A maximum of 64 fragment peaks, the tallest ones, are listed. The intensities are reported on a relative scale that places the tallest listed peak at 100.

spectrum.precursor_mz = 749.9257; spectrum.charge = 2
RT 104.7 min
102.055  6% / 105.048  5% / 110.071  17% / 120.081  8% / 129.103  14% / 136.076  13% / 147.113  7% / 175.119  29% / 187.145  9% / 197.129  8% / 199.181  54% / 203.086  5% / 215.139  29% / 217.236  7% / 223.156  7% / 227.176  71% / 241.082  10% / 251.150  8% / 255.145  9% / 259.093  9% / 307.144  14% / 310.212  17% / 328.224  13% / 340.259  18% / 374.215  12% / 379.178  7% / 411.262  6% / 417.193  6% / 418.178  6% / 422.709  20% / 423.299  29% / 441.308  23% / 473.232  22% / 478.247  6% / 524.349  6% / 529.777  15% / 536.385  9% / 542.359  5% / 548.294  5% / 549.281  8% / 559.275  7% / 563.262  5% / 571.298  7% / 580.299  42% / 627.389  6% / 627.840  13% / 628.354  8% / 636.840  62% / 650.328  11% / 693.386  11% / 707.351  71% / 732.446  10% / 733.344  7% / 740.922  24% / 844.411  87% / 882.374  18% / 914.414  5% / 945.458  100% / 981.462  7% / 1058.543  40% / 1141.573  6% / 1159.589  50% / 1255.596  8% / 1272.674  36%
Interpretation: LILTLTHGTAVCTR, probability 99%
Calculated monoisotopic mass: 1497.8337 Da
Precursor mass error: +2.1 ppm
Matched intensity: 80%
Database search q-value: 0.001
Organism: Homo sapiens
Order not fixed by the main ion series: C12-T13
Marked peaks: 945.458 is y9 | 844.411 is y8 | 707.351 is y7 | 227.176 is b2 | 636.840 is y12²⁺ | 199.181 is a2 | 1159.589 is y11 | 580.299 is y11²⁺ | 1058.543 is y10 | 1272.674 is y12 | 215.139 is internal LT | 423.299 is b4-H2O | 175.119 is y1 | 740.922 is prec-H2O²⁺ | 441.308 is b4 | 473.232 is y9²⁺ | 422.709 is y8²⁺ | 340.259 is b3 | 110.071 is H immonium | 310.212 is internal ILT-H2O | 529.777 is y10²⁺ | 328.224 is internal ILT | 627.840 is y12-H2O²⁺ | 650.328 is y6 | 693.386 is y13²⁺ | 187.145 is internal LT-CO | 536.385 is b5-H2O | 197.129 is internal LT-H2O | 549.281 is y5 | 571.298 is y11-H2O²⁺ | 379.178 is y3 | 478.247 is y4 | 1141.573 is y11-H2O | 203.086 is internal VC

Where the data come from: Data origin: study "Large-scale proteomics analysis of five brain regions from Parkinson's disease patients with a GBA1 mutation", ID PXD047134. Organism of origin: Homo sapiens. Recorded for this sample: material: brain tissue; clinical group: idiopathic Parkinson's disease. Enzyme used for proteolysis: trypsin. Acquisition details: instrument Q Exactive HF, fragmentation HCD.